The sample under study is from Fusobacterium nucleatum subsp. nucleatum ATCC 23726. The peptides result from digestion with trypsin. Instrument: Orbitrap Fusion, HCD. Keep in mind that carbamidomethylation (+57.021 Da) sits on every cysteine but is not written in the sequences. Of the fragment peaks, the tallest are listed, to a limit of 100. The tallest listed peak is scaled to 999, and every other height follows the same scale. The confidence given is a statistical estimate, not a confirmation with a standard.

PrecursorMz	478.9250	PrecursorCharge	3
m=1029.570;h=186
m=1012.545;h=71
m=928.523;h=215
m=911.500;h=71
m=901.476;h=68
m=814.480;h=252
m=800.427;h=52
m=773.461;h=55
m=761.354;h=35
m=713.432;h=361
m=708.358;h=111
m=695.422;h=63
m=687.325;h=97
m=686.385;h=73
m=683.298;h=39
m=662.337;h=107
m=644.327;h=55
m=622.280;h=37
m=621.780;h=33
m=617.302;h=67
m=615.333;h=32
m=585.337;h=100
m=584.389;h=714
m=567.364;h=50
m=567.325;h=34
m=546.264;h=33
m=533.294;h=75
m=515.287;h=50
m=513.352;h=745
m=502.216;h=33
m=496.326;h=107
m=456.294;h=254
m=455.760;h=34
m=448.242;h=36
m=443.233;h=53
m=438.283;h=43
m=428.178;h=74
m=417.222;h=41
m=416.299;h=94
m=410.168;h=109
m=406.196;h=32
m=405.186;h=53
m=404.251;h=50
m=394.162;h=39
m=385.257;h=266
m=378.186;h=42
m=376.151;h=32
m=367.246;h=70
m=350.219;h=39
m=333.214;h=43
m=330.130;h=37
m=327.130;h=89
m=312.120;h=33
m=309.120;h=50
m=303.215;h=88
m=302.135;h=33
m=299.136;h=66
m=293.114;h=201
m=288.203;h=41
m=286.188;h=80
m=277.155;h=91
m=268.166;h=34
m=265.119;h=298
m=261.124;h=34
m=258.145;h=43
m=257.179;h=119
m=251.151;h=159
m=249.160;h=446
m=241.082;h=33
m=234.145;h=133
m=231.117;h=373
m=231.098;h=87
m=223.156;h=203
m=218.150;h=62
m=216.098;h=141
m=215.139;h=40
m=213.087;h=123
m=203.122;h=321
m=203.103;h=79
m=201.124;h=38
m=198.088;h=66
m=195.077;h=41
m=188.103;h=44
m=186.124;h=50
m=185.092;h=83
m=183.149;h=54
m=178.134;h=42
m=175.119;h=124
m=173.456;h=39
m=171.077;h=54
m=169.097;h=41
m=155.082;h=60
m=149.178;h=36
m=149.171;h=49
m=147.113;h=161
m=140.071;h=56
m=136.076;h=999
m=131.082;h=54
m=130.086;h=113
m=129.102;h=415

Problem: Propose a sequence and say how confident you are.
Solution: IYETNTEAPIRK
Estimated confidence: 0.99

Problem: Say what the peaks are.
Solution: 129.102 -> y1-H2O, 130.086 -> y1-NH3, 136.076 -> imm Y, 147.113 -> y1, 169.097 -> AP internal, 188.103 -> TN-CO internal, 198.088 -> TN-H2O internal, 203.103 -> ET-CO internal, 213.087 -> ET-H2O internal, 216.098 -> TN internal, 231.098 -> ET internal, 249.160 -> a2, 257.179 -> y4^2, 265.119 -> YE-CO internal, 277.155 -> b2, 286.188 -> y2-NH3, 293.114 -> YE internal, 302.135 -> TEA internal, 303.215 -> y2, 367.246 -> PIR internal, 376.151 -> YET-H2O internal, 394.162 -> YET internal, 406.196 -> b3, 416.299 -> y3, 438.283 -> APIR internal, 455.760 -> y8-H2O^2, 496.326 -> y4-NH3, 513.352 -> y4, 515.287 -> y9^2, 567.364 -> y5-NH3, 584.389 -> y5, 695.422 -> y6-H2O, 713.432 -> y6, 814.480 -> y7, 911.500 -> y8-NH3, 928.523 -> y8, 1012.545 -> y9-NH3, 1029.570 -> y9